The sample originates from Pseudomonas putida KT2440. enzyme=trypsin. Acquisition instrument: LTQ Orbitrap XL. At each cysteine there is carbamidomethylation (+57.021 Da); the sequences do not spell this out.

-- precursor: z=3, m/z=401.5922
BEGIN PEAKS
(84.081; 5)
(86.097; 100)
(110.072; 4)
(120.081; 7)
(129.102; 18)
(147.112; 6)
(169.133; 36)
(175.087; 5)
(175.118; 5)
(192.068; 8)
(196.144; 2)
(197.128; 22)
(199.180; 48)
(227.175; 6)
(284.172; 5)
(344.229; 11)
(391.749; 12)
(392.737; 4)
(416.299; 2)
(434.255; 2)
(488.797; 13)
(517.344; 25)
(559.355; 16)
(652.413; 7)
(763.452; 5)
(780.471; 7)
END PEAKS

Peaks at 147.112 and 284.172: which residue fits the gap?
The match is histidine (H): gap 137.060, residue mass 137.059.

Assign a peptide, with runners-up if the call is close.
LIPVQGVIVHK 95%

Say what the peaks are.
84.08 is immonium K-NH3; 86.10 is immonium L/I; 110.07 is immonium H; 129.10 is y1-H2O; 147.11 is y1; 169.13 is internal PV-CO; 197.13 is internal PV; 199.18 is a2; 227.18 is b2; 284.17 is y2; 488.80 is y9²⁺; 652.41 is y6; 780.47 is y7